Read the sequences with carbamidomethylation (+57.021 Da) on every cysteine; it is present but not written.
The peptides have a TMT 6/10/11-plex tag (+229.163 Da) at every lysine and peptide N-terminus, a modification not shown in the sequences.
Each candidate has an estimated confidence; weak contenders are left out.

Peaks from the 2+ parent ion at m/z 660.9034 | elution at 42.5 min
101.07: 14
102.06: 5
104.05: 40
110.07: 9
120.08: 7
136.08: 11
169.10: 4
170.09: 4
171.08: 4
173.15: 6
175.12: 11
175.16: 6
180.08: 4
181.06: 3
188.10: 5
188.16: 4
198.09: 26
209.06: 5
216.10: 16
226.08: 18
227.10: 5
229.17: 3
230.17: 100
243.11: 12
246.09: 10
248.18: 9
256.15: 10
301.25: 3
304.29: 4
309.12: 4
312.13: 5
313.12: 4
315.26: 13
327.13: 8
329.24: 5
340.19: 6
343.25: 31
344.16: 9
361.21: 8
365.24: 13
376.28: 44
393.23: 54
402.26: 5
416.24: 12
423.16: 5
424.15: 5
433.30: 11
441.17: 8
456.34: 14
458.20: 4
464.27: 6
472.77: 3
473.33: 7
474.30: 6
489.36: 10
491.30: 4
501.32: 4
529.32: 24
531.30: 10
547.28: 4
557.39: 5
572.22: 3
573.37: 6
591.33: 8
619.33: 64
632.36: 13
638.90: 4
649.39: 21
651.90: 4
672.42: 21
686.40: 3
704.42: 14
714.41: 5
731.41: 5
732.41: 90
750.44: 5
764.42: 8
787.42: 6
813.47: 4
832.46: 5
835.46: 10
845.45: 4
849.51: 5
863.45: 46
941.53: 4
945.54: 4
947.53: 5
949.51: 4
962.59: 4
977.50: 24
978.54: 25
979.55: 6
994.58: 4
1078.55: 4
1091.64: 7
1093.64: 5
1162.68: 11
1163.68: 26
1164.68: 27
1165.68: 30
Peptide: LLTDCLK [secure]
PTMs: only the fixed ones
Formula: C53[13C]8H107N11[15N]2O16S
Theoretical neutral mass: 1319.7889 Da
Matched intensity: 23%
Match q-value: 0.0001
From protein: Serine/threonine-protein kinase A-Raf (Araf, P14056)
Position in protein: 543-549
Precursor neutral mass: 1319.792 Da
Fragment matches:
230.17: tag ion
376.28: y1+
343.25: b1+
672.42: b4+
649.39: y3+
456.34: b2+
315.26: a1+
632.36: y3-NH3+
489.36: y2+
764.42: y4+
832.46: b5+
557.39: b3+
945.54: b6+
651.90: precursor-H2O++

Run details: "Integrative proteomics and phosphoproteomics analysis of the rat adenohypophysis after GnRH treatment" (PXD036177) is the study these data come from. Taxonomy: Rattus norvegicus. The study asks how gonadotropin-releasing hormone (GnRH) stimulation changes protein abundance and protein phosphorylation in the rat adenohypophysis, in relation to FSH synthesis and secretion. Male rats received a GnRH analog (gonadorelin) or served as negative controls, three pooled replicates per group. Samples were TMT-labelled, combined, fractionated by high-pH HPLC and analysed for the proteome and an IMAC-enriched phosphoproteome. Digestion protease: trypsin. The measurements used Q Exactive HF as the mass spectrometer and HCD for fragmentation.